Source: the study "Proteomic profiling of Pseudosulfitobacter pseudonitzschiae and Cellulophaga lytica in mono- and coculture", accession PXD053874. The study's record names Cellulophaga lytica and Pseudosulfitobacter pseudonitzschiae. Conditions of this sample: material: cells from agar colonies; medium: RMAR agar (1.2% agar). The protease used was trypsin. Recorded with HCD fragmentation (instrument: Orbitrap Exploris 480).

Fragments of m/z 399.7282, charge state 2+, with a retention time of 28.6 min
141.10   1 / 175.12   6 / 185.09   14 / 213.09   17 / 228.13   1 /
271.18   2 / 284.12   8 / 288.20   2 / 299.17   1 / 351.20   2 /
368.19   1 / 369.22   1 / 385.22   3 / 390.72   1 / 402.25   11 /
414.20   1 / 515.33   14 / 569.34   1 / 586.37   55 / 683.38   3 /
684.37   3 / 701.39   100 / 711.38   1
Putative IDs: {"PDALNLR": "99%"}
Modifications: none
Molecular formula: C34H59N11O11
Monoisotopic mass: 797.4396 Da
Cleavages seen: 6 of 6
From protein: NADH:ubiquinone reductase (non-electrogenic) (Celly_2838, F0RBK5)
Location: 128-134
Protein's organism: Cellulophaga lytica
Cleavage: one end was not made by the enzyme
Labelled peaks: 175.12 (y(1) +R), 288.20 (y(2) +L), 402.25 (y(3) +N), 515.33 (y(4) +L), 586.37 (y(5) +A), 701.39 (y(6) +D), 351.20 (y(6)^2), 213.09 (b(2) +PD), 284.12 (b(3) +A), 271.18 (y(2)-NH3), 385.22 (y(3)-NH3), 569.34 (y(5)-NH3), 683.38 (y(6)-H2O), 684.37 (y(6)-NH3), 185.09 (a(2)), 390.72 (p-H2O^2), 228.13 (internal-LN), 299.17 (internal-ALN), 414.20 (internal-DALN)